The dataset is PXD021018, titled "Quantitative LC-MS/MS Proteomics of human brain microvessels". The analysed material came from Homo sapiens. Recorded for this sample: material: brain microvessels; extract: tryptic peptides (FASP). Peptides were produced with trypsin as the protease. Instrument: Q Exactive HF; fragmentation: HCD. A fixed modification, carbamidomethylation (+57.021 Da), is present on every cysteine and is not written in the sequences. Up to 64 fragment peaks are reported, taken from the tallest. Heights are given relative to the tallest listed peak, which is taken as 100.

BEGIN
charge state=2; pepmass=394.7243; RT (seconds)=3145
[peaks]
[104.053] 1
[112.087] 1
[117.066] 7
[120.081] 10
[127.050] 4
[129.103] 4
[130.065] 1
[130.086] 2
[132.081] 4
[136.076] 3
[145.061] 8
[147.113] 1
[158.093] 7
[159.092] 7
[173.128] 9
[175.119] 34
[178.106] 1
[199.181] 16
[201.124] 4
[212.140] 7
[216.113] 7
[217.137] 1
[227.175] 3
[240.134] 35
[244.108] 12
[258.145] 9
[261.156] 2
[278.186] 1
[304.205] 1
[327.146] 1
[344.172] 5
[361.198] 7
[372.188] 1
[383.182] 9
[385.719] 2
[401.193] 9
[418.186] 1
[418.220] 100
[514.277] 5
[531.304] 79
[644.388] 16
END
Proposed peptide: GSLIGWR
P(correct): 0.99
Mods: none
Matched intensity: 88%
Backbone bonds with an ion: 5 of 6
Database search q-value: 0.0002
Protein match: Integrin beta-1 (ITGB1, P05556)
Location: 262-268
Species: Homo sapiens
Measured neutral mass: 787.434 Da
Order not fixed by the main ion series: G1-S2
Assigned peaks:
mz,ion
175.119,y_1
361.198,y_2
418.220,y_3
531.304,y_4
644.388,y_5
145.061,b_2
258.145,b_3
158.093,y_1-NH3
344.172,y_2-NH3
401.193,y_3-NH3
514.277,y_4-NH3
127.050,b_2-H2O
240.134,b_3-H2O
117.066,a_2
385.719,precursor-H2O++
173.128,internal SL-CO
199.181,internal LI-CO
201.124,internal SL
216.113,internal GW-CO
227.175,internal LI
244.108,internal GW
112.087,R-NH3 immonium
159.092,W immonium